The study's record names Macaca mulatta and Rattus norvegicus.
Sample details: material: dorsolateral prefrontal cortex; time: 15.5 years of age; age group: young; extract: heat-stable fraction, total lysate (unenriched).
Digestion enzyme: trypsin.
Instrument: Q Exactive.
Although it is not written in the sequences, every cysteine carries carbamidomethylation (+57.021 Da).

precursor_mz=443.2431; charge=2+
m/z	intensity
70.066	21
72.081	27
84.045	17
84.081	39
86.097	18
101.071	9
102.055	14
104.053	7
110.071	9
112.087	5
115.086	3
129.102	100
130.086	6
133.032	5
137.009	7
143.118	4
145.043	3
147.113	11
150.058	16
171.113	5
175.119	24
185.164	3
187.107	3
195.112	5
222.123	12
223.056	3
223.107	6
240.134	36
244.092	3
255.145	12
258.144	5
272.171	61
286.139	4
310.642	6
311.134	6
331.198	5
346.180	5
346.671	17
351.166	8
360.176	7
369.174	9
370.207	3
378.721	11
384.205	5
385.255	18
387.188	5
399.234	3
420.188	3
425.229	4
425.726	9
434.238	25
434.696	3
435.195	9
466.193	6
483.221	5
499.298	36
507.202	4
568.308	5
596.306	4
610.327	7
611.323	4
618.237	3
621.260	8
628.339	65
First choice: EKENIPR
ID confidence: near certain
Mods: none; Formula: C37H64N12O13; Intensity explained: 55%; Bond coverage: 6 of 6; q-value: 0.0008; Residues whose order the peaks leave open: none
What each peak is:
70.066  imm(P)
84.045  imm(E-H2O)
84.081  imm(K-NH3)
86.097  imm(L/I)
102.055  a(1)
112.087  imm(R-NH3)
175.119  y(1)
240.134  b(2)-H2O
244.092  int(EN)
255.145  y(2)-NH3
258.144  b(2)
272.171  y(2)
369.174  b(3)-H2O
370.207  y(6)-NH3++
378.721  y(6)++
385.255  y(3)
387.188  b(3)
434.238  parent-H2O++
483.221  b(4)-H2O
499.298  y(4)
596.306  b(5)-H2O
610.327  y(5)-H2O
628.339  y(5)